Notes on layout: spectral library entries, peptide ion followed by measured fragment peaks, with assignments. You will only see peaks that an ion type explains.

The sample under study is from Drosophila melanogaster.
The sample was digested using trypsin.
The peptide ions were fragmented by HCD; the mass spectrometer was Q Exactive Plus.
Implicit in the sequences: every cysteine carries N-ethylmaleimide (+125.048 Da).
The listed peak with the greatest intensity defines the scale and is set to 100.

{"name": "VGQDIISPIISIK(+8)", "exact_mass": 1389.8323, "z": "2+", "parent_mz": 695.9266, "mass": [101.072, 129.103, 137.117, 155.127, 157.097, 173.129, 186.087, 199.181, 201.124, 227.176, 229.119, 244.093, 285.156, 301.115, 355.243, 400.183, 414.199, 468.327, 485.272, 513.268, 608.874, 678.464, 765.496, 878.581, 991.665, 1106.692], "RelativeIntensity": [30, 22, 12, 13, 11, 9, 10, 17, 12, 9, 9, 14, 21, 22, 20, 34, 11, 9, 23, 20, 14, 25, 66, 100, 24, 36], "ann": ["imm. Q", "a2", "y1-H2O", "y1", "b2", "IS-CO internal", "GQ internal", "II-CO internal", "IS internal", "II internal", "DI internal", "QD internal", "b3", "GQD internal", "y3", "b4", "GQDI internal", "y4", "a5", "b5", "y11-H2O 2+", "y6", "y7", "y8", "y9", "y10"]}
How sure: 99%